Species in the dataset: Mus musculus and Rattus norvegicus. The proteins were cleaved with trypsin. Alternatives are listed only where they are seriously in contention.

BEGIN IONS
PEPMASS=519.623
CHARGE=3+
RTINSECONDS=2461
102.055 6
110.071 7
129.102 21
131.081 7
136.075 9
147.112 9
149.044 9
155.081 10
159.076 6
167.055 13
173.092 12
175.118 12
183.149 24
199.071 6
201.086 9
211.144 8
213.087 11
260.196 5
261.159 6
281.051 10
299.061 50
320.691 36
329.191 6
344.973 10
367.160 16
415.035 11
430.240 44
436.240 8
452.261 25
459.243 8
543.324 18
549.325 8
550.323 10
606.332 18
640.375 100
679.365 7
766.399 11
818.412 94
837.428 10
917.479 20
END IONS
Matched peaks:
ion	m/z
y1 +R	175.12
y3 +GP	329.19
y4 +T	430.24
y5 +I	543.32
y6 +P	640.38
y6^2	320.69
b4	452.26
b6 +PG	606.33
b8 +PD	818.41
b9 +V	917.48
b9^2	459.24
internal TG-CO	131.08
internal PG	155.08
internal TG	159.08
internal PI-CO	183.15
internal PI	211.14
internal PD	213.09
internal PGPD	367.16
Candidate: RPPTPGPDVPITGPR
Probability: 99%
Elemental formula: C69H113N21O20
Monoisotopic mass: 1555.8471 Da
Share of listed intensity explained: 65%
Bond coverage: 8 of 14
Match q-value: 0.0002
From protein: Proline rich 36 (Prr36, E9PV26)
Residues: 829-843
Species: Mus musculus
Neutral mass: 1555.847 Da
Stretches of unproven order: R1-T4, P5-G6, P7-D8, G13-P14